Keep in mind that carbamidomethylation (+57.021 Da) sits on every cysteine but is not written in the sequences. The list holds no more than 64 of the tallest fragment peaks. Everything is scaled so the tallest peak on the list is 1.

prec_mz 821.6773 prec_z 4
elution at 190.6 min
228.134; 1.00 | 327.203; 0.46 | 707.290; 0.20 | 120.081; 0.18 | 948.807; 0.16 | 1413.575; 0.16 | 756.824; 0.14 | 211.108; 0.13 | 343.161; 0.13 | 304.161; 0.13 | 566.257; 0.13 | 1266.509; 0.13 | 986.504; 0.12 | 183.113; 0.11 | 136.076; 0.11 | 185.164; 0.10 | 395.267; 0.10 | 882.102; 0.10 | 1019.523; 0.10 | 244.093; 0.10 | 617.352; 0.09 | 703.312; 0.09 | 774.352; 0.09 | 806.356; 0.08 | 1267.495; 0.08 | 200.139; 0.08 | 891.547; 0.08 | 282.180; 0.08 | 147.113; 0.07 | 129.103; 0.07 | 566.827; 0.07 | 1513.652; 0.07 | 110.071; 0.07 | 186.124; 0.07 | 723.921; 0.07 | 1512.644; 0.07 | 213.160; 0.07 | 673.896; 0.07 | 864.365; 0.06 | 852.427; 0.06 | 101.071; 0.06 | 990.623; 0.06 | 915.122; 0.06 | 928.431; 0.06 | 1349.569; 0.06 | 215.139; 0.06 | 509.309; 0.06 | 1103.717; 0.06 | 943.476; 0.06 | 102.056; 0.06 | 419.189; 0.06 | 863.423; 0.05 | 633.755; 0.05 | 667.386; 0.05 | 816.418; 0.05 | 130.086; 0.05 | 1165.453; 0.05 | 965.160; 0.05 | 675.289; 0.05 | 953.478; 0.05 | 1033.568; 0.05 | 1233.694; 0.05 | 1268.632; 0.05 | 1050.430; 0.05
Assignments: 304.161 (y2 +RE), 419.189 (y3 +D), 566.257 (y4 +F), 703.312 (y5 +H), 774.352 (y6 +A), 1050.430 (y8 +EM[Oxidation]), 1165.453 (y9 +D), 1266.509 (y10 +T), 633.755 (y10^2), 1413.575 (y11 +F), 707.290 (y11^2), 1512.644 (y12 +V), 756.824 (y12^2), 806.356 (y13^2 +V), 882.102 (y23^3), 915.122 (y24^3 +V), 948.807 (y25^3 +T), 986.504 (y26^3 +I), 1019.523 (y27^3 +V), 228.134 (b2 +LN), 327.203 (b3 +V), 1349.569 (y11-CH4SO), 675.289 (y11-CH4SO^2), 211.108 (b2-NH3), 200.139 (a2), 185.164 (int VI-CO), 213.160 (int VI), 215.139 (int IT), 244.093 (int QD), 343.161 (int VQD), 101.071 (immonium Q), 102.056 (immonium E), 110.071 (immonium H), 120.081 (immonium F), 1513.652 (y12 iso1)
Sequences that fit:
#1 LNVITVGPRGPLLVQDVVFTDEM[Oxidation]AHFDRE - confident, 99%
Calculated monoisotopic mass: 3282.6707 Da
Share of listed intensity explained: 70%
Protein match: Catalase (CAT, P04040)
Position in protein: 39-67
Neutral mass: 3282.680 Da
Order not fixed by the main ion series: L1-N2, G7-D16, E22-M23, R28-E29

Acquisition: Taxonomy: Homo sapiens. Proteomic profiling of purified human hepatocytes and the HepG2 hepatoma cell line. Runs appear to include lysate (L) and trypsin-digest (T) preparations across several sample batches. Fragmentation technique: HCD.